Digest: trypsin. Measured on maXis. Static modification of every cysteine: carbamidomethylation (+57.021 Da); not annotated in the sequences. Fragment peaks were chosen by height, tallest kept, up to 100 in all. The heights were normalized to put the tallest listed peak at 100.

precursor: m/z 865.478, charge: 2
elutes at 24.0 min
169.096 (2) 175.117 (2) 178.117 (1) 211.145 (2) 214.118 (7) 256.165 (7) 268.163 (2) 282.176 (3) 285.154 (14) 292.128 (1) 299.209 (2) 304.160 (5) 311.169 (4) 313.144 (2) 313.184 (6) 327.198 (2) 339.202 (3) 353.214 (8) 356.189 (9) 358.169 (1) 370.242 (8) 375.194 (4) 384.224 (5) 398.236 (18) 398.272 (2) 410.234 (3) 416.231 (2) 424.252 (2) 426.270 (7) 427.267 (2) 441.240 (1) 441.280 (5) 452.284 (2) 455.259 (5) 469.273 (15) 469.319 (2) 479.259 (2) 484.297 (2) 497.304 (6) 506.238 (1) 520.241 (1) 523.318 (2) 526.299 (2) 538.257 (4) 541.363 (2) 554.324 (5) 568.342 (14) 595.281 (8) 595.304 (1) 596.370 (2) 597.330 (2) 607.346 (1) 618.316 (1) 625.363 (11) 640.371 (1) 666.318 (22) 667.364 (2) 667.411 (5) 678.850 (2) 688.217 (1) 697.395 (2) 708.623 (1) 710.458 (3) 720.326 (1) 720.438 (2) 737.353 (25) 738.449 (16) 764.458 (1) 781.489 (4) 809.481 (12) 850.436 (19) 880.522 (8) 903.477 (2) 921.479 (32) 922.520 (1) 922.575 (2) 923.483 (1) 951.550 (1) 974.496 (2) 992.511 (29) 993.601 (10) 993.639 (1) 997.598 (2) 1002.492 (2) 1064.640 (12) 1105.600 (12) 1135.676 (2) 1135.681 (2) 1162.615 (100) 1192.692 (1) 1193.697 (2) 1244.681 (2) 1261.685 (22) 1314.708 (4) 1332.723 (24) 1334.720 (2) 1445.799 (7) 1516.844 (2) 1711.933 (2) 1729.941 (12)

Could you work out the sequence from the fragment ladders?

Precursor (2+) at m/z 865.478: neutral mass 1728.941 Da.

Starting from water plus a proton (19.018), the y series reads from the C-terminus:
y1 175.117: +156.099 = R
y2 304.160: +129.043 = E
y3 375.194: +71.034 = A
y4 538.257: +163.063 = Y
y5 595.281: +57.024 = G
y6 666.318: +71.037 = A
y7 737.353: +71.035 = A
y8 850.436: +113.083 = L/I
y9 921.479: +71.043 = A
y10 992.511: +71.032 = A
y11 1105.600: +113.089 = L/I
y12 1162.615: +57.015 = G
y13 1261.685: +99.070 = V
y14 1332.723: +71.038 = A
y15 1445.799: +113.076 = L/I
y16 1516.844: +71.045 = A
From the final y ion to the whole peptide (MH+): 213.10 = a mass that would fit G + R, or N + V

We read the b series from the N-terminus, starting from a proton (1.007):
b? 214.118: +213.111 = a mass that would fit G + R, or N + V
b? 285.154: +71.036 = A
b? 398.236: +113.082 = L/I
b? 469.273: +71.037 = A
b? 568.342: +99.069 = V
b? 625.363: +57.021 = G
b? 738.449: +113.086 = L/I
b? 809.481: +71.032 = A
b? 880.522: +71.041 = A
b? 993.601: +113.079 = L/I
b? 1064.640: +71.039 = A
b? 1135.681: +71.041 = A
b? 1192.692: +57.011 = G

Reading, N- to C-terminus: {213.111}ALAVGLAALAAGYAER (unresolved stretches are given as masses). Any L could be I.

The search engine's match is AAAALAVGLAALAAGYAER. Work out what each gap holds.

213.111: AAA, 213.111 by calculation
The peptide's calculated mass is 1728.952 Da.

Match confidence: very high, 99%
Matched peaks: y12 (1162.615), y9 (921.479), y10 (992.511), y7 (737.353), y14 (1332.723), y6 (666.318), y13 (1261.685), y8 (850.436), b5 (398.236), b9 (738.449), b6 (469.273), b7 (568.342), b4 (285.154), b10 (809.481), precursor (1729.941), y11 (1105.600), b13 (1064.640), b8 (625.363), b12 (993.601), y5 (595.281), a5 (370.242), b11 (880.522), internal AAL (256.165), y15 (1445.799), b3 (214.118), internal GLAA (313.184), y2 (304.160), a6 (441.280), y3 (375.194), y4 (538.257), y14-H2O (1314.708), a10 (781.489), internal AAAL (327.198), y10-H2O (974.496), y1 (175.117), y9-H2O (903.477), b15 isotope (1193.697), y16 (1516.844), b9-H2O (720.438), b14 (1135.681), b8-H2O (607.346), y3-NH3 (358.169), y4-H2O (520.241), internal AGY (292.128), b15 (1192.692), y7-NH3 (720.326)